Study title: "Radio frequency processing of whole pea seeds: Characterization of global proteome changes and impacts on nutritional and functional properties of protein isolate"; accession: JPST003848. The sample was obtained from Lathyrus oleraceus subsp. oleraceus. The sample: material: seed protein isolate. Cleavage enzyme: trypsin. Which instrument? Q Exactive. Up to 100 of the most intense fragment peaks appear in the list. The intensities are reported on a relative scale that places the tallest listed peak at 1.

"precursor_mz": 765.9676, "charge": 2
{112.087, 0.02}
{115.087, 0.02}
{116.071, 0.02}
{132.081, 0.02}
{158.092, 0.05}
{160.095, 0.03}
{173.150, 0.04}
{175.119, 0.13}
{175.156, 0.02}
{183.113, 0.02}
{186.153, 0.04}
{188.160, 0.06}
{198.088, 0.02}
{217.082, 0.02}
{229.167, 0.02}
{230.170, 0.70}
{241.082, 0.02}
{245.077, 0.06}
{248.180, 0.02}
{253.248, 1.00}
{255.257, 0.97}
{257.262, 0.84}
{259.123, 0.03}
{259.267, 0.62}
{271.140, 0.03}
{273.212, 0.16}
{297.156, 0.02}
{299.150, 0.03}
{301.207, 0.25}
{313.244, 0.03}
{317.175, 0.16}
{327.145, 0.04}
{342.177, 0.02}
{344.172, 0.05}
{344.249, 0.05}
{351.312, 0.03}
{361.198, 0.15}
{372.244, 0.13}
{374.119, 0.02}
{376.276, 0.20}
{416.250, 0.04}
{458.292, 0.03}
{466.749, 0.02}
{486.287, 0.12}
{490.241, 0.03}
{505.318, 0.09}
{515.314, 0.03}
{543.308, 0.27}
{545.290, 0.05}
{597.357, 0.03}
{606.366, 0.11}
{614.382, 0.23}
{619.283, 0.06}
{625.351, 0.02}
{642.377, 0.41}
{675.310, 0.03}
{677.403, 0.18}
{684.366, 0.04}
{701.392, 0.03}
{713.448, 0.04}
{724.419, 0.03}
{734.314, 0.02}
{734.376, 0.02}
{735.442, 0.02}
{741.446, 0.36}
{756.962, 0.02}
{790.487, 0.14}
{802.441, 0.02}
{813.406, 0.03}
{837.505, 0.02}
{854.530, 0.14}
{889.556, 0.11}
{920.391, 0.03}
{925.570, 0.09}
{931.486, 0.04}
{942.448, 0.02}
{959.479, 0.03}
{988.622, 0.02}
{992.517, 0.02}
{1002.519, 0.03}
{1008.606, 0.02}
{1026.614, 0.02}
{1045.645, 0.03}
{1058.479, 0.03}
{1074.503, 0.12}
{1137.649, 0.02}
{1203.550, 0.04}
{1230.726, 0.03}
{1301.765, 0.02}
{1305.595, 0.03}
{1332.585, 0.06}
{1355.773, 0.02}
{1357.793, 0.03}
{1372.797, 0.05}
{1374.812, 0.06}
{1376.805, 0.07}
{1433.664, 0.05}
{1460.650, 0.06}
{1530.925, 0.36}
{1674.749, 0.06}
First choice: [+229.1629]-AANGVVIATEK[+229.1629]
Confidence in the match: 99%
Mods: a TMT 6/10/11-plex tag on the N-terminus and a TMT 6/10/11-plex tag on K11 | Molecular formula: C62[13C]8H121N15[15N]2O20 | Calculated mass: 1529.9183 Da | Bonds covered: 10 of 10 | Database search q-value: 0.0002 | Protein match: Proteasome subunit alpha type (KIW84_010262, A0A9D4YJD4)
Matched peaks: whole tag = 230.170, internal NGV = 271.140, a1+ = 273.212, b1+ = 301.207, internal ANGV = 342.177, a2+ = 344.249, b2+ = 372.244, y1+ = 376.276, a3+ = 458.292, b3+ = 486.287, y2+ = 505.318, a4+ = 515.314, b4+ = 543.308, y3+ = 606.366, a5+ = 614.382, b5-NH3+ = 625.351, b5+ = 642.377, y4+ = 677.403, a6+ = 713.448, b6-NH3+ = 724.419, b6+ = 741.446, precursor-H2O++ = 756.962, y5+ = 790.487, b7-NH3+ = 837.505, b7+ = 854.530, y6+ = 889.556, b8+ = 925.570, y7+ = 988.622, b9-H2O+ = 1008.606, b9+ = 1026.614, y8+ = 1045.645, b10-H2O+ = 1137.649, y10+ = 1230.726, precursor+ = 1530.925
Probably mixed in: [+229.1629]-WEREEDEEQVDEEWR, charge 3, m/z 765.01; its peaks: y1+ = 175.119, y2+ = 361.198, y3+ = 490.241, b2+ = 545.290, y4+ = 619.283, b3+ = 701.392, y5+ = 734.314, b5+ = 959.479, b6+ = 1074.503, b7+ = 1203.550, b8+ = 1332.585, b9+ = 1460.650, b11+ = 1674.749